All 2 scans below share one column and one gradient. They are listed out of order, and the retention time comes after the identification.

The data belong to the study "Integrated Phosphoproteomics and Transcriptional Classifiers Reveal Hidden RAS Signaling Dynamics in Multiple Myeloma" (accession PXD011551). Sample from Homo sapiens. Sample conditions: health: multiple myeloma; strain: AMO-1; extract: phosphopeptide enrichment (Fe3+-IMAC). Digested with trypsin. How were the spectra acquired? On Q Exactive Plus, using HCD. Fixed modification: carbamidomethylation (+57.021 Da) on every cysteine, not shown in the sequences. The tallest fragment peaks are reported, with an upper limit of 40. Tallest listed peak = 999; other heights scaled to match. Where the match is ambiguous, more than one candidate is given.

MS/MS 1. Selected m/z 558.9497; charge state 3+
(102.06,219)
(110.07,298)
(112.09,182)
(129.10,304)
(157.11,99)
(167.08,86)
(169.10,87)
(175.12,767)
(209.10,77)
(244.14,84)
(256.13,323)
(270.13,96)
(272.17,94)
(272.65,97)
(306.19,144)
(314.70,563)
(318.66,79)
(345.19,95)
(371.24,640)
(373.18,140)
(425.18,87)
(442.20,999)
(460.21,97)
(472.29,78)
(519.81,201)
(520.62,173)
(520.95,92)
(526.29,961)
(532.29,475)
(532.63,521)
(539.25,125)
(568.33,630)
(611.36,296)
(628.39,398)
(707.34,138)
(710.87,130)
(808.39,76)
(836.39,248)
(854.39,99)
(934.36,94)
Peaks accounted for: 175.12 [y1 +R], 628.39 [y5], 314.70 [y5^2+], 371.24 [y6^2+ +L], 519.81 [y9^2+ +PAE], 568.33 [y10^2+ +P], 244.14 [b2 +RS], 373.18 [b3 +E], 934.36 [b8], 157.11 [y1-H2O], 611.36 [y5-NH3], 306.19 [y5-NH3^2+], 710.87 [y13-H3PO4^2+], 442.20 [b4-H3PO4], 539.25 [b5-H3PO4], 270.13 [b5-H3PO4^2+], 318.66 [b6-H3PO4^2+], 707.34 [b7-H3PO4], 836.39 [b8-H3PO4], 345.19 [a3], 526.29 [p-H3PO4^3+], 169.10 [int PA], 102.06 [imm. E], 112.09 [imm. R-NH3]
Leading candidate: RSES[Phospho]PPAELPSLRR
Reliability: 99%
Elution time: 112.6 minutes

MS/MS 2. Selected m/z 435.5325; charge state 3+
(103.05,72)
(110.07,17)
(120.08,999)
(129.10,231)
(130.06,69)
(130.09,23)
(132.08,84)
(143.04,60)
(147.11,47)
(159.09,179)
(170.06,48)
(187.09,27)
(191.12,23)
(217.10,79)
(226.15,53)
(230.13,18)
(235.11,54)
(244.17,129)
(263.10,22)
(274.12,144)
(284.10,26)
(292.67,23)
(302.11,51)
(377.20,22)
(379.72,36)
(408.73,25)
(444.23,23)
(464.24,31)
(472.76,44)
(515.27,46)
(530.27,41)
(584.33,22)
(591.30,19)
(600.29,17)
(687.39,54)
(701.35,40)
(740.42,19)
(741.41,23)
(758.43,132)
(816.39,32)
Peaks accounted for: 147.11 [y1 +K], 244.17 [y2 +P], 263.10 [b2 +FD], 129.10 [y1-H2O], 130.09 [y1-NH3], 226.15 [y2-H2O], 687.39 [y6-H3PO4], 758.43 [y7-H3PO4], 379.72 [y7-H3PO4^2+], 472.76 [y8-H3PO4^2+], 530.27 [y9-H3PO4^2+], 235.11 [a2], 274.12 [int DW-CO], 302.11 [int DW], 120.08 [imm. F], 159.09 [imm. W]
Leading candidate: FDWAARFS[Phospho]PK
Reliability: 99%
Elution time: 167.9 minutes